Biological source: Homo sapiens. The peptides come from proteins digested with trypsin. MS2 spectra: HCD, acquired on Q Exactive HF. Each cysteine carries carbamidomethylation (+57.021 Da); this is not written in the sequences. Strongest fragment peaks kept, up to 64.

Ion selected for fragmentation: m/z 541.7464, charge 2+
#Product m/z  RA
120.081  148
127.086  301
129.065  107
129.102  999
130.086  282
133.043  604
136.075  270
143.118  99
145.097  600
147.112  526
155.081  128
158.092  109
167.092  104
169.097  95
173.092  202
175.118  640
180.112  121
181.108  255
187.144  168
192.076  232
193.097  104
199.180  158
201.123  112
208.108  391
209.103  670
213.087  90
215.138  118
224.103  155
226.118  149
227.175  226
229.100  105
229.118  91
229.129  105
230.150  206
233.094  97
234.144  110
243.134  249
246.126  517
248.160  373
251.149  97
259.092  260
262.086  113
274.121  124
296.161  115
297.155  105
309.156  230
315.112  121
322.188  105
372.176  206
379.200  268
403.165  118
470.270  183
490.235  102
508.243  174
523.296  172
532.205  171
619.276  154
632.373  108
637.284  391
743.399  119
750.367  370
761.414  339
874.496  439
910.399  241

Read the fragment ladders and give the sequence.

The precursor sits at m/z 541.7464 with charge 2+, so the neutral mass is 1081.478 Da.

Reading from the C-terminal end, the y series starts at water plus a proton (19.018):
y1 147.112: +128.094 = K
y2 248.160: +101.048 = T
y3 379.200: +131.040 = M
y4 508.243: +129.043 = E
y5 637.284: +129.041 = E
y6 750.367: +113.083 = L/I
y7 910.399: +160.032 = C(+57.02)
From the last y ion to the intact peptide (MH+): 172.09 = a gap consistent with A + T

These singly charged ions give only part of the sequence: <172.09>CLEEMTK. Any L could be I.

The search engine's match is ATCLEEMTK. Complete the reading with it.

172.09: AT, 172.085 by calculation
Calculated mass 1081.478 Da; observed 1081.478 Da.

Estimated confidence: almost certain
Assignments: 129.10 is y1-H2O, 130.09 is y1-NH3, 133.04 is imm. C(cam), 145.10 is a2, 147.11 is y1, 155.08 is b2-H2O, 173.09 is b2, 230.15 is y2-H2O, 248.16 is y2, 315.11 is b3-H2O, 372.18 is int. LEE, 379.20 is y3, 403.17 is int. CLE, 490.24 is y4-H2O, 508.24 is y4, 532.21 is int. CLEE, 619.28 is y5-H2O, 637.28 is y5, 750.37 is y6, 910.40 is y7